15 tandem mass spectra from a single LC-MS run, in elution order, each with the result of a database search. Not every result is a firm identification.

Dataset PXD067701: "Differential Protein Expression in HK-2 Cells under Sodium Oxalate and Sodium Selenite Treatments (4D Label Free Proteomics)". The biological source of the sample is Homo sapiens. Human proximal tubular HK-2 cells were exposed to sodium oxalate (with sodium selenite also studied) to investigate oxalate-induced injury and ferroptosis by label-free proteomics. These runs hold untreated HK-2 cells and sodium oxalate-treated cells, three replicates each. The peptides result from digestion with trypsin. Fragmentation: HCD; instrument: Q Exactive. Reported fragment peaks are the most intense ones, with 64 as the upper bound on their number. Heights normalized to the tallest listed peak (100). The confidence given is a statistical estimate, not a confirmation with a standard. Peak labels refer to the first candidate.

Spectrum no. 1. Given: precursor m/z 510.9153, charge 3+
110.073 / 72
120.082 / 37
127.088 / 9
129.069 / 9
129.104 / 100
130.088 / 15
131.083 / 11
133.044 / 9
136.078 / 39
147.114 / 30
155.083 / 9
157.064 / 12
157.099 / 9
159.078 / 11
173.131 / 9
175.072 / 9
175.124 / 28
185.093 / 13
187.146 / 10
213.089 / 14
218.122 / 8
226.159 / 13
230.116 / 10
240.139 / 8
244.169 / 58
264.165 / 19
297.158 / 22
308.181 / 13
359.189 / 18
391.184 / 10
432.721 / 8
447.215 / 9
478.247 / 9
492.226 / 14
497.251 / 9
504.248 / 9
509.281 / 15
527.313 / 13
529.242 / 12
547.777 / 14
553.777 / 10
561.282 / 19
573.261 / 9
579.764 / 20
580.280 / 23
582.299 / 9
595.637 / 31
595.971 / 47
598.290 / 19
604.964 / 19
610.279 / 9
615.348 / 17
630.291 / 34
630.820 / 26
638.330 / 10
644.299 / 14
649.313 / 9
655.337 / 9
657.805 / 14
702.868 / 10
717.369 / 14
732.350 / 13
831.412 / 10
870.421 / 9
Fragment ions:
  573.261 y4
  644.299 y5 +A
  391.184 y6²⁺ +H
  529.242 y8²⁺ +FE
  579.764 y9²⁺ +T
  630.291 y10²⁺ +T
  159.078 b2 +GT
  598.290 y10-CH4SO²⁺
  131.083 a2
  244.169 a3
  110.073 immonium H
  120.082 immonium F
Suggested sequence: GTITTFEHAHNM[Oxidation]R
Confidence: probable
Modifications: oxidation on M12 | Elemental formula: C64H99N21O21S | Protein match: Elongation factor 2 (EEF2, P13639) | Position in protein: 483-495 | Protein's organism: Homo sapiens

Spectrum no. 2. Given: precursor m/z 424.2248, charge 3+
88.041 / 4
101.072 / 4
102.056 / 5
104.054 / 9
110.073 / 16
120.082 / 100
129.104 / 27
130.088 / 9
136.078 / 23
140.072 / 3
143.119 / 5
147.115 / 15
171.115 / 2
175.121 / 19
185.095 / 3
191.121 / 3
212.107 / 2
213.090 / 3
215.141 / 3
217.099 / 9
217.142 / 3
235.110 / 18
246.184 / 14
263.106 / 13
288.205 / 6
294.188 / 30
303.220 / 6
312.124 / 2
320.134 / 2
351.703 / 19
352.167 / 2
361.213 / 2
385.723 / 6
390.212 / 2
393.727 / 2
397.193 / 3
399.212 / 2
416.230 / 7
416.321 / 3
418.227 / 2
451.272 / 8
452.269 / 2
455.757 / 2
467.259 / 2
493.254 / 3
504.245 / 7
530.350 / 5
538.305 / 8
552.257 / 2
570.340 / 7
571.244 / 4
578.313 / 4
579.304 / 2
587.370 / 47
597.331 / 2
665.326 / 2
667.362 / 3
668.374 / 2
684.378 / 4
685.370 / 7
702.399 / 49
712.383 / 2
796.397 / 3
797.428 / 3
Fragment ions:
  147.115 y1 +K
  246.184 y2 +V
  361.213 y3 +D
  597.331 y5 +HV
  668.374 y6 +A
  797.428 y7 +E
  399.212 y7²⁺
  455.757 y8²⁺ +I
  129.104 y1-H2O
  130.088 y1-NH3
  390.212 y7-H2O²⁺
  212.107 b2-H2O
  213.090 b2-NH3
  397.193 b7-H2O²⁺
  504.245 b9-H2O²⁺
  101.072 a1
  418.227 precursor-H2O³⁺
  88.041 immonium D
  102.056 immonium E
  104.054 immonium M
  110.073 immonium H
Suggested sequence: QTMIEAHVDVK
Confidence: probable
Modifications: none | Elemental formula: C54H91N15O18S | Protein match: Small ribosomal subunit protein eS1 (RPS3A, P61247) | Position in protein: 118-128 | Protein's organism: Homo sapiens

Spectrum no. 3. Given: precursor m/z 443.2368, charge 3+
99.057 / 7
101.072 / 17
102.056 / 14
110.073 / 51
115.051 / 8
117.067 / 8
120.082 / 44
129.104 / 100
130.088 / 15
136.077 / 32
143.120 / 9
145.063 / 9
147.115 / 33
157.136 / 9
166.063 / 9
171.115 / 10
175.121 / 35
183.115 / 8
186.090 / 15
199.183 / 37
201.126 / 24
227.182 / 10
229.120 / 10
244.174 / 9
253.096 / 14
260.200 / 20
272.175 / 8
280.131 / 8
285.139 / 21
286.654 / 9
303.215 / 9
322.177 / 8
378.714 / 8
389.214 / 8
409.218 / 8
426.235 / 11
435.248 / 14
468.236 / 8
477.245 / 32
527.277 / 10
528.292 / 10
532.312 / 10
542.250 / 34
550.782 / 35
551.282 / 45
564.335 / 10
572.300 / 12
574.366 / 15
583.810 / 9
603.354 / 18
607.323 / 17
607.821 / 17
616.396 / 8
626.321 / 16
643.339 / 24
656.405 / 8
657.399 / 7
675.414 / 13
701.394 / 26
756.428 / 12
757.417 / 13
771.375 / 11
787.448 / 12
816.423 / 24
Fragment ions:
  175.121 y1 +R
  272.175 y2 +P
  572.300 y4 +HY
  286.654 y4²⁺
  643.339 y5 +A
  756.428 y6 +I
  378.714 y6²⁺
  528.292 y9²⁺ +DAL
  145.063 b2 +GS
  583.810 y10-NH3²⁺
  117.067 a2
  101.072 immonium Q
  110.073 immonium H
  136.077 immonium Y
Suggested sequence: GSQDALIAHYPR
Confidence: confident
Modifications: none | Elemental formula: C58H90N18O18 | Protein match: Splicing factor 3B subunit 1 (SF3B1, O75533) | Position in protein: 1275-1286 | Protein's organism: Homo sapiens

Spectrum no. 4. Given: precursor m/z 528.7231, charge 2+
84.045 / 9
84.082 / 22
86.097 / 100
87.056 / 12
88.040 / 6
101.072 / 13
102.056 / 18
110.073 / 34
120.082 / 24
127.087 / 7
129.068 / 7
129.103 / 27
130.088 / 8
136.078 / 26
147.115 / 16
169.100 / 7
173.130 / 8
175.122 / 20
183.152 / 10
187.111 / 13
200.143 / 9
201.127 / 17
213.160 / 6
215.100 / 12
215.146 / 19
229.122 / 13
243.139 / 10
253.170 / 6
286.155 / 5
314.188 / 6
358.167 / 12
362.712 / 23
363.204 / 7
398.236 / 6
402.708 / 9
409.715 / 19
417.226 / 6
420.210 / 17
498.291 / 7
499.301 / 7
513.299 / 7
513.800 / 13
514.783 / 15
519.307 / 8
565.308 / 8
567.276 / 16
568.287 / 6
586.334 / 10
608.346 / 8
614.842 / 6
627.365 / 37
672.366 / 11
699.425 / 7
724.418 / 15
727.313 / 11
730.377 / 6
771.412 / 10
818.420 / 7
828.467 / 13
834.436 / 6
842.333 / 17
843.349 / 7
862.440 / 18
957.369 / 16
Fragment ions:
  175.122 y1 +R
  420.210 y4 +GMG
  567.276 y5 +F
  727.313 y6 +C[Carbamidomethyl]
  842.333 y7 +D
  957.369 y8 +D
  187.111 a2
  88.040 immonium D
  120.082 immonium F
Suggested sequence: VDDC[Carbamidomethyl]FGMGR
Confidence: probable
Modifications: carbamidomethylation on C4 | Elemental formula: C42H65N13O15S2 | Protein match: Prolyl 4-hydroxylase subunit alpha-2 (P4HA2, O15460) | Position in protein: 166-174 | Protein's organism: Homo sapiens

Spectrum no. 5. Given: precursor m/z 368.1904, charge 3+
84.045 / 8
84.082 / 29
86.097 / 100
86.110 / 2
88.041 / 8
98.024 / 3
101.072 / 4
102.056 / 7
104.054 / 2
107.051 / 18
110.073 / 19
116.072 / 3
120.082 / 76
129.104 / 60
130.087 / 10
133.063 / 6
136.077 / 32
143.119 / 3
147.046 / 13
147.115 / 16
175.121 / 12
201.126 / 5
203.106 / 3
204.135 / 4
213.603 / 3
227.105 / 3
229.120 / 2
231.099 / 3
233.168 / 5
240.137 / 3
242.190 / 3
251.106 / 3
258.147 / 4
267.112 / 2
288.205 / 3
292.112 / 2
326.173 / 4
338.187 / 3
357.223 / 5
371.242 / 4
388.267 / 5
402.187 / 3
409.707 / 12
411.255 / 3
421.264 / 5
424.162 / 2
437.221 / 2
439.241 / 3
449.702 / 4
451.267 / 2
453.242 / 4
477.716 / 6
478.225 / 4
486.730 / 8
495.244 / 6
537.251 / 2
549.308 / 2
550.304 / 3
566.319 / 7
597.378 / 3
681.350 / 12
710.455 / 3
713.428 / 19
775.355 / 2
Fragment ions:
  175.121 y1 +R
  453.242 y3 +FM
  566.319 y4 +L
  681.350 y5 +D
  409.707 y6²⁺ +H
  495.244 y8²⁺ +GN
  537.251 b5
  486.730 y8-NH3²⁺
  143.119 a2
  201.126 internal DL-CO
  229.120 internal DL
  424.162 internal GNHD
  86.097 immonium L/I
  88.041 immonium D
  104.054 immonium M
  110.073 immonium H
  120.082 immonium F
Suggested sequence: IGNHDLFMR
Confidence: possible

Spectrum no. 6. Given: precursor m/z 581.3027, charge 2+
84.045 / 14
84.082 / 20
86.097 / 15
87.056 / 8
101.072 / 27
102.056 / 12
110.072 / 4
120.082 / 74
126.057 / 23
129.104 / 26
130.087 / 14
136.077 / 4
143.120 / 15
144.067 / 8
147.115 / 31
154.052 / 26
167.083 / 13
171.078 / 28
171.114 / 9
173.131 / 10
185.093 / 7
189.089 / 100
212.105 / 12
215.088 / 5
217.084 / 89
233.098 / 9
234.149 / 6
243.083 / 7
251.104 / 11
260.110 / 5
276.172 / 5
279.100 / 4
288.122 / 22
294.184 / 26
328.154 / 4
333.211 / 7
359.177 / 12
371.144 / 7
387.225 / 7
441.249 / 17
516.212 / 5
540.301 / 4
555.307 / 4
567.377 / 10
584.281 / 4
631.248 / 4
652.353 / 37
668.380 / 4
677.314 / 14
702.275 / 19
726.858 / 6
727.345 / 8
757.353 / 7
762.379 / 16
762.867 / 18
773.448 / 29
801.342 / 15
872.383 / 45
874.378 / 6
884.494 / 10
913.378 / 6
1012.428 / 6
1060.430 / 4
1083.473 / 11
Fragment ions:
  147.115 y1 +K
  234.149 y2 +S
  333.211 y3 +V
  773.448 y7
  387.225 y7²⁺
  129.104 y1-H2O
  130.087 y1-NH3
  884.494 y8-NH3
  243.083 b2-H2O
  371.144 b3-H2O
  102.056 a1
  233.098 a2
  84.045 immonium E-H2O
  84.082 immonium K-NH3
  86.097 immonium L/I
  101.072 immonium Q
Suggested sequence: EMQPTELVSK
Confidence: likely

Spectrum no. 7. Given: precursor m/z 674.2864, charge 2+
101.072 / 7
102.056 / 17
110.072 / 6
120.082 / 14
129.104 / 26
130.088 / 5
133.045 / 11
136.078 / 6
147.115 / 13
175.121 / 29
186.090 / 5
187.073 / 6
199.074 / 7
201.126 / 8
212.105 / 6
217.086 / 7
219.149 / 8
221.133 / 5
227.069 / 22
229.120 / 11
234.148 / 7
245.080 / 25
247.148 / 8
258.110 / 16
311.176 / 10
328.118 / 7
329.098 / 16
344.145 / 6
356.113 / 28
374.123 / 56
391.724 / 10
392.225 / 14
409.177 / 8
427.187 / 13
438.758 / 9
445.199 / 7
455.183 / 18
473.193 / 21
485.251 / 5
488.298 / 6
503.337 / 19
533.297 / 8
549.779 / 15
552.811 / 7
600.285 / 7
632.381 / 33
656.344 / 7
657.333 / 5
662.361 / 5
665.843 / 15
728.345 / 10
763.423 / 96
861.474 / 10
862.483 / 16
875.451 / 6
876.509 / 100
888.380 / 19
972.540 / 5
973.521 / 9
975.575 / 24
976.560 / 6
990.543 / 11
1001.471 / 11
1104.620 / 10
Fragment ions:
  175.121 y1 +R
  485.251 y3 +FY
  600.285 y4 +D
  728.345 y5 +Q
  888.380 y6 +C[Carbamidomethyl]
  1001.471 y7 +L
  187.073 b2 +EG
  329.098 b3-H2O
  102.056 a1
  101.072 immonium Q
  120.082 immonium F
  133.045 immonium C(cam)
  136.078 immonium Y
Suggested sequence: EGC[Carbamidomethyl]LC[Carbamidomethyl]QDFYR
Confidence: probable
Modifications: carbamidomethylation on C3 and carbamidomethylation on C5 | Elemental formula: C56H82N16O19S2 | Protein match: Cleavage and polyadenylation specificity factor subunit 2 (CPSF2, Q9P2I0) | Position in protein: 761-770 | Protein's organism: Homo sapiens

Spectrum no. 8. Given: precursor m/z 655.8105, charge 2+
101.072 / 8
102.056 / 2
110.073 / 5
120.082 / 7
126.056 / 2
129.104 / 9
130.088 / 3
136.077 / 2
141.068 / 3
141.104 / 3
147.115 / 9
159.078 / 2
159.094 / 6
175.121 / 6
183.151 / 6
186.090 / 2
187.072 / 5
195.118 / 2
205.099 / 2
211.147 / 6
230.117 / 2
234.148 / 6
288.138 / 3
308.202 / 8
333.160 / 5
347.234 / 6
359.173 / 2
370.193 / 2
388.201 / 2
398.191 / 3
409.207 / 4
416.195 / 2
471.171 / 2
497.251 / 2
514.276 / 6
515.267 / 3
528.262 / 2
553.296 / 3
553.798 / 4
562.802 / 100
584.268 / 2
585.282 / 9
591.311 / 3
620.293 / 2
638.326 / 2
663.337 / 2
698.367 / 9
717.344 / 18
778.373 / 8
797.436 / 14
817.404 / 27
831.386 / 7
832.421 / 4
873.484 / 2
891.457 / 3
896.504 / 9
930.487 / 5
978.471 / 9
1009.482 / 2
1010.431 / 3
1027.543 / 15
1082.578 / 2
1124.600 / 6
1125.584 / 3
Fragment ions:
  175.121 y1 +R
  620.293 y5
  717.344 y6 +P
  359.173 y6²⁺
  831.386 y7 +N
  416.195 y7²⁺
  978.471 y8 +F
  205.099 b2 +FG
  333.160 b3 +Q
  101.072 immonium Q
  102.056 immonium E
  120.082 immonium F
Suggested sequence: FGQFNPGC[Carbamidomethyl]VER
Confidence: probable
Modifications: carbamidomethylation on C8 | Elemental formula: C57H83N17O17S | Protein match: RNA-binding protein 47 (RBM47, A0AV96) | Position in protein: 266-276 | Protein's organism: Homo sapiens

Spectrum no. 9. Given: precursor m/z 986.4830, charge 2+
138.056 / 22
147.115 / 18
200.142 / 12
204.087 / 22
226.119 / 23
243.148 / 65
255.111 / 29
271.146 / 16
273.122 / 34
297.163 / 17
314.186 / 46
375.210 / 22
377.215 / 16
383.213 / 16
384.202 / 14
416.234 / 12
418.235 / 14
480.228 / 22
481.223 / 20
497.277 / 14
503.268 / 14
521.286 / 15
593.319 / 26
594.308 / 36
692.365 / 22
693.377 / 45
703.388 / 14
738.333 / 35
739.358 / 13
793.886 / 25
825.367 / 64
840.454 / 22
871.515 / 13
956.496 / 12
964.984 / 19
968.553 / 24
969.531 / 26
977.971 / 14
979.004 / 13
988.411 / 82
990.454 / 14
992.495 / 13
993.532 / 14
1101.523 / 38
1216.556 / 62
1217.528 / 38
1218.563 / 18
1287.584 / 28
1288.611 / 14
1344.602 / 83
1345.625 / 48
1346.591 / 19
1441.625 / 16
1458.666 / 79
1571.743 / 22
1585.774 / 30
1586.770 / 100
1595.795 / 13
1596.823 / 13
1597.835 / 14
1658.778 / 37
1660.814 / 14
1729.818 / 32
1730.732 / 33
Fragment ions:
  147.115 y1 +K
  521.286 y4 +C[Carbamidomethyl]TL
  738.333 y6 +GC[Carbamidomethyl]
  825.367 y7 +S
  1101.523 y9 +IY
  1216.556 y10 +D
  1287.584 y11 +A
  1344.602 y12 +G
  1458.666 y13 +N
  1571.743 y14 +L
  1658.778 y15 +S
  1729.818 y16 +A
  243.148 b2 +AK[Carbamyl]
  314.186 b3 +A
  503.268 y4-H2O
  1441.625 y13-NH3
  226.119 b2-NH3
  297.163 b3-NH3
  383.213 b4-H2O
  497.277 b5-NH3
  977.971 precursor-NH3²⁺
Suggested sequence: AK[Carbamyl]ASLNGADIYSGC[Carbamidomethyl]C[Carbamidomethyl]TLK
Confidence: probable
Modifications: carbamylation on K2, carbamidomethylation on C14 and carbamidomethylation on C15 | Elemental formula: C81H134N24O29S2 | Protein match: Heterogeneous nuclear ribonucleoprotein L (HNRNPL, P14866) | Position in protein: 247-264 | Protein's organism: Homo sapiens

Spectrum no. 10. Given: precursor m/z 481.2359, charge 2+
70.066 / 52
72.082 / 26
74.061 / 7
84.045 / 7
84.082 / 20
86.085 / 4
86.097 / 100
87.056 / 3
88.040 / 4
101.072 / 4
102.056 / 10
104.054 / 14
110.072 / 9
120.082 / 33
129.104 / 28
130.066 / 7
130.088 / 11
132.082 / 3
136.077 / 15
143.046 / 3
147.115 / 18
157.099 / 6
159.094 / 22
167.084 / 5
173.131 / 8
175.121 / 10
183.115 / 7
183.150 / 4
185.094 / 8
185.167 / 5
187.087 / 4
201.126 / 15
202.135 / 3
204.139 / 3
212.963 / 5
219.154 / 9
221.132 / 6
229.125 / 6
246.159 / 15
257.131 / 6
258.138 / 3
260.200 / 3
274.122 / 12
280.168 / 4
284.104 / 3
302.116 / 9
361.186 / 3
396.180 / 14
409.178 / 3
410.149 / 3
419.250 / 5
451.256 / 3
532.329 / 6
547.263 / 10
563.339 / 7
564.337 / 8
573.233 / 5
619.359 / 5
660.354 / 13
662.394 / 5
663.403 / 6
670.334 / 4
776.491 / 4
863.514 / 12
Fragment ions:
  175.121 y1 +R
  246.159 y2 +A
  361.186 y3 +D
  547.263 y4 +W
  660.354 y5 +I
  302.116 b2 +DW
  284.104 b2-H2O
  88.040 a1
  274.122 a2
  86.097 immonium L/I
  159.094 immonium W
Suggested sequence: DWIWDAR
Confidence: likely

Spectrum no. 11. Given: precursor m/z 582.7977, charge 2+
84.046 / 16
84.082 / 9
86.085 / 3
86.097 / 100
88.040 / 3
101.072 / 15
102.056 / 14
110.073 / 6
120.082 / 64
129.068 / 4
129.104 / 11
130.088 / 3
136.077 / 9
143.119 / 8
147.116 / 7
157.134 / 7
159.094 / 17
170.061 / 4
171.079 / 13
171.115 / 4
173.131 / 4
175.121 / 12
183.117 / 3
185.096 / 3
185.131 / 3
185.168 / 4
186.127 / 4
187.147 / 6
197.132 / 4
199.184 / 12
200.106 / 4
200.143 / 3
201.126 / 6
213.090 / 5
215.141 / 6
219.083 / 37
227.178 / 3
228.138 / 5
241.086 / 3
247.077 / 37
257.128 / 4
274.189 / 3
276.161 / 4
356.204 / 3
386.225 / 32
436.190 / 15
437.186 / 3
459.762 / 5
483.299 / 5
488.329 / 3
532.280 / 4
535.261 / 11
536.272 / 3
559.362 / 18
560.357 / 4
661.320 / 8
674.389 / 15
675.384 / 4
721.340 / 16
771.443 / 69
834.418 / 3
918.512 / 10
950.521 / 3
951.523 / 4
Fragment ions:
  175.121 y1 +R
  488.329 y4 +SLI
  559.362 y5 +A
  674.389 y6 +D
  771.443 y7 +P
  386.225 y7²⁺
  918.512 y8 +F
  459.762 y8²⁺
  247.077 b2 +DM
  88.040 a1
  219.083 a2
  173.131 internal SL-CO
  183.117 internal SL-H2O
  185.096 internal PD-CO
  199.184 internal LI-CO
  201.126 internal SL
  213.090 internal PD
  227.178 internal LI
  86.097 immonium L/I
  120.082 immonium F
Suggested sequence: DMFPDASLIR
Confidence: confident
Modifications: none | Elemental formula: C51H81N13O16S | Protein match: ATP-dependent RNA helicase SUPV3L1, mitochondrial (SUPV3L1, Q8IYB8) | Position in protein: 647-656 | Protein's organism: Homo sapiens

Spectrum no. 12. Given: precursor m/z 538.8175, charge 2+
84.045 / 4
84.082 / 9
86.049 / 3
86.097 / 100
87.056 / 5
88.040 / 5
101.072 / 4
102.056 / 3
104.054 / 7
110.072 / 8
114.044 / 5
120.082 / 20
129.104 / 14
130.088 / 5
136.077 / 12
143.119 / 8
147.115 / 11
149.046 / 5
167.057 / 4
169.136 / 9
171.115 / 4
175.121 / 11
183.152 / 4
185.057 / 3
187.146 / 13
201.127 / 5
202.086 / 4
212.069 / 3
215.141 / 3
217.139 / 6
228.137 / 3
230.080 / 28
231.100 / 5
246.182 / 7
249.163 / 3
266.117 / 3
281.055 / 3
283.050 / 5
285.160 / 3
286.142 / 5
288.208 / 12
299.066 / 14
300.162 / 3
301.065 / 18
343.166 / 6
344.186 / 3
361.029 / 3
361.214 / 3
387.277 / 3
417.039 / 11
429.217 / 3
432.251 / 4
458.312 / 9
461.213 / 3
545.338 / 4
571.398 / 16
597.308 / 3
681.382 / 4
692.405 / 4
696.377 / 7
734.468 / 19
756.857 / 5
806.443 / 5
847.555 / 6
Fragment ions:
  175.121 y1 +R
  288.208 y2 +L
  387.277 y3 +V
  458.312 y4 +A
  571.398 y5 +L
  734.468 y6 +Y
  847.555 y7 +L
  230.080 b2 +DN
  343.166 b3 +L
  212.069 b2-H2O
  88.040 a1
  202.086 a2
  143.119 internal AV-CO
  171.115 internal AV
  228.137 internal NL
  86.097 immonium L/I
  87.056 immonium N
  136.077 immonium Y
Suggested sequence: DNLYLAVLR
Confidence: confident
Modifications: none | Elemental formula: C49H81N13O14 | Protein match: Isoform 4 of Plectin (PLEC, Q15149-4) | Position in protein: 23-31 | Protein's organism: Homo sapiens

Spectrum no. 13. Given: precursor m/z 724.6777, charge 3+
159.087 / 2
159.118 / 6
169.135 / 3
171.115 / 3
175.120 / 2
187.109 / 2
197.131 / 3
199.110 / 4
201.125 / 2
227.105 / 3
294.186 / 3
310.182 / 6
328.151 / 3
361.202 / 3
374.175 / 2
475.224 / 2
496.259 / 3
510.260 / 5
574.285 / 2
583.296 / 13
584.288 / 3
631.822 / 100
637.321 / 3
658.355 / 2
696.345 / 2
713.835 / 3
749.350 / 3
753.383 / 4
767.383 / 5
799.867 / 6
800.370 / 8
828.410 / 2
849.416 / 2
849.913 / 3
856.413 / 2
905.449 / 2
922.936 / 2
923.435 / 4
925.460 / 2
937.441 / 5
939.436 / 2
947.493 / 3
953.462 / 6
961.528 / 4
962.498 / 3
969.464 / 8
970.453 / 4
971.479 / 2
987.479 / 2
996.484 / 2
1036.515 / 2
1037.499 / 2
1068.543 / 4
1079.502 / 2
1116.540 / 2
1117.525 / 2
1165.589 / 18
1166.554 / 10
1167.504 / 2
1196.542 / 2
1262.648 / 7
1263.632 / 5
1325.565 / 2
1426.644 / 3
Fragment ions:
  175.120 y1 +R
  361.202 y2 +W
  637.321 y4 +FE
  800.370 y5 +Y
  937.441 y6 +H
  1036.515 y7 +V
  1196.542 y8 +C[Carbamidomethyl]
  1325.565 y9 +E
  1426.644 y10 +T
  713.835 y10²⁺
  749.350 y11²⁺ +A
  799.867 y12²⁺ +T
  849.416 y13²⁺ +V
  922.936 y14²⁺ +F
  199.110 b2 +TP
  328.151 b3 +E
  475.224 b4 +F
  574.285 b5 +V
  171.115 a2
  849.913 y13²⁺ M+1
  923.435 y14²⁺ M+1
Suggested sequence: TPEFVTATEC[Carbamidomethyl]VHYFEWR
Confidence: confident
Modifications: carbamidomethylation on C10 | Elemental formula: C100H138N24O29S | Protein match: Cation-independent mannose-6-phosphate receptor (IGF2R, P11717) | Position in protein: 140-156 | Protein's organism: Homo sapiens

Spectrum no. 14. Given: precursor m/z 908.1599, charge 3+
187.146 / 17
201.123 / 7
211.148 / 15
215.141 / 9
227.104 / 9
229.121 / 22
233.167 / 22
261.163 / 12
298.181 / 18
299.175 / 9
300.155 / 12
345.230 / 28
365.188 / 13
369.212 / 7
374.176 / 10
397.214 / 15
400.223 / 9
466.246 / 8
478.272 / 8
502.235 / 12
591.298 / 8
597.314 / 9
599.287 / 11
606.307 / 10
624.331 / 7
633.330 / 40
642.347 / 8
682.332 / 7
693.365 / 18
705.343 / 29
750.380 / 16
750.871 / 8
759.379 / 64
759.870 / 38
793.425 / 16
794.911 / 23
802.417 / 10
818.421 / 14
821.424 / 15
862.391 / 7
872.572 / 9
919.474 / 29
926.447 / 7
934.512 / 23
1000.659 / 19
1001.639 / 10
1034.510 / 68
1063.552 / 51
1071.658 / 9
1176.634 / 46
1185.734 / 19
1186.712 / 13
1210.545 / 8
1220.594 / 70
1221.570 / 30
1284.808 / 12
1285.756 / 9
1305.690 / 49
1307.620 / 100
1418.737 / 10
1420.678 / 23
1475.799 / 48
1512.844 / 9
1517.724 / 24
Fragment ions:
  187.146 y3²⁺ +LIK
  872.572 y8
  1000.659 y10 +GA
  1071.658 y11 +A
  1185.734 y12 +N
  1284.808 y13 +V
  261.163 b2 +FL
  862.391 b7
  1210.545 b10 +PHN
  1307.620 b11 +P
  233.167 a2
Suggested sequence: FLNEDDKPHNPMVNAGAIVVTSLIK
Confidence: possible

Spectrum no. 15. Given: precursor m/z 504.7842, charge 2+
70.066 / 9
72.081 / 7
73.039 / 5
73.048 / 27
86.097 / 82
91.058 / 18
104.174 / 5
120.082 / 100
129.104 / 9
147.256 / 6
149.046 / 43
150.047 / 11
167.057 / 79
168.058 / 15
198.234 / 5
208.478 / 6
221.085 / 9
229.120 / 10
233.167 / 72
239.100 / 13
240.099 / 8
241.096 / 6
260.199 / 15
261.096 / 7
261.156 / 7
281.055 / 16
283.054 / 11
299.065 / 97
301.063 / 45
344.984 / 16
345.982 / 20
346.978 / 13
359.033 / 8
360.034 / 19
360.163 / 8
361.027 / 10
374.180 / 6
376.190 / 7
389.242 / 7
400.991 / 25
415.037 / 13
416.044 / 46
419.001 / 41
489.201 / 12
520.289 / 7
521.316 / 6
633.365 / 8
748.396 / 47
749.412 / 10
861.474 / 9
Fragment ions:
  260.199 y2 +LK
  389.242 y3 +E
  520.289 y4 +M
  633.365 y5 +L
  748.396 y6 +D
  861.474 y7 +I
  261.156 b2 +FI
  376.190 b3 +D
  129.104 y1-H2O
  233.167 a2
  360.163 internal DLM
  374.180 internal LME
  489.201 internal DLME
  86.097 immonium L/I
  120.082 immonium F
Suggested sequence: FIDLMELK
Confidence: possible
Alternative assignments: FLDIMEIK (unlikely)
The I/L forms fit the peaks equally well.